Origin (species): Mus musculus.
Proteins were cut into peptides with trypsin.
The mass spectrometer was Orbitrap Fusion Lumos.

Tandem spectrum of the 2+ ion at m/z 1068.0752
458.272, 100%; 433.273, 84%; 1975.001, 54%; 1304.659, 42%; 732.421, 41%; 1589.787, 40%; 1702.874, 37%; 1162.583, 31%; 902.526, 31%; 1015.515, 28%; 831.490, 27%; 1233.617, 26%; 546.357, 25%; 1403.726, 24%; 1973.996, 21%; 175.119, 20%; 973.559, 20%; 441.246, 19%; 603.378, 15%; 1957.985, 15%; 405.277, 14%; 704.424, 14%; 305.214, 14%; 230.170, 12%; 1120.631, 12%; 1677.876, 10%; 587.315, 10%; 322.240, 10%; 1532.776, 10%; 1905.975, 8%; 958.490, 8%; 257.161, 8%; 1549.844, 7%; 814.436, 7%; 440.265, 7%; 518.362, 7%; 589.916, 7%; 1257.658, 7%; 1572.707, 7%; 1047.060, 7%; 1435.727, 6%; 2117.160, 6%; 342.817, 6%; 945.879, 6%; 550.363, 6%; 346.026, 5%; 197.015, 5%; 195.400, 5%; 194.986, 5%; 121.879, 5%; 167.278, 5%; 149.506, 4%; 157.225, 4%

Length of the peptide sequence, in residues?
Number of residues: 18.

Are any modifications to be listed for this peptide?
Yep: a TMTpro tag on the N-terminus.

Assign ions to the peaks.
y1	175.119
y4	458.272
y5	587.315
y7	814.436
y9	958.490
y10	1015.515
y11	1162.583
y12	1233.617
y13	1304.659
y14	1403.726
y15	1532.776
y16	1589.787
y17	1702.874
b1	433.273
b2	546.357
b3	603.378
b4	732.421
b5	831.490
b6	902.526
b7	973.559
b8	1120.631
b14	1677.876
y2-NH3	257.161
y4-H2O	440.265
y4-NH3	441.246
a1	405.277
a2	518.362
a4	704.424
whole tag	305.214

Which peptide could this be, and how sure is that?
(+304.21)-QLGEVAAFGGSNIEPSVR
Assignment confidence: very high

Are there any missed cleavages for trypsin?
There are none.